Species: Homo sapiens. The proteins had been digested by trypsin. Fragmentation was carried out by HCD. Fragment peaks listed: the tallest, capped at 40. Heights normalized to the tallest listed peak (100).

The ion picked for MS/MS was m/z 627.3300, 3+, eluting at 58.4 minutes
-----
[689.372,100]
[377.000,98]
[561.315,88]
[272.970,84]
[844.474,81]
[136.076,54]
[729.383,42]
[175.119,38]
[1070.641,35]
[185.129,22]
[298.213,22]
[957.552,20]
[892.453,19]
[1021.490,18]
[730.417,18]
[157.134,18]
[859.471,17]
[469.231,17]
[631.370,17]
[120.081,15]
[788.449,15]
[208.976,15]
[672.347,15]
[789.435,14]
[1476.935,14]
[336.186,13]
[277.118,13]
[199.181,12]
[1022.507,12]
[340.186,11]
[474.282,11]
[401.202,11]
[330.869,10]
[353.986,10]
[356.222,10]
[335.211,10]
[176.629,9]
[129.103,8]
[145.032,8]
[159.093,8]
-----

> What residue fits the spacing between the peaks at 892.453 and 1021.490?
The residue mass of glutamate (E) is 129.043, which matches the gap of 129.037.

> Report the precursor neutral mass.
Neutral mass = 3 × (m/z − 1.00728) = 1878.968 Da.

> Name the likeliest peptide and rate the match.
FPEIELYEAVQSWLR
Confidence in the match: 0.90

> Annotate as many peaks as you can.
120.081,F immonium
136.076,Y immonium
159.093,W immonium
175.119,y1
336.186,y5-H2O^2
340.186,internal-PEI
469.231,internal-PEIE
474.282,y3
561.315,y4
672.347,y5-NH3
689.372,y5
729.383,b6
788.449,y6
859.471,y7
892.453,b7
1021.490,b8

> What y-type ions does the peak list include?
y1, y3, y4, y5, y6 and y7.

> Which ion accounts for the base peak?
m/z 689.372: y5, the last 5 residues (QSWLR), charge 1+.

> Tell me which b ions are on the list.
b6, b7 and b8.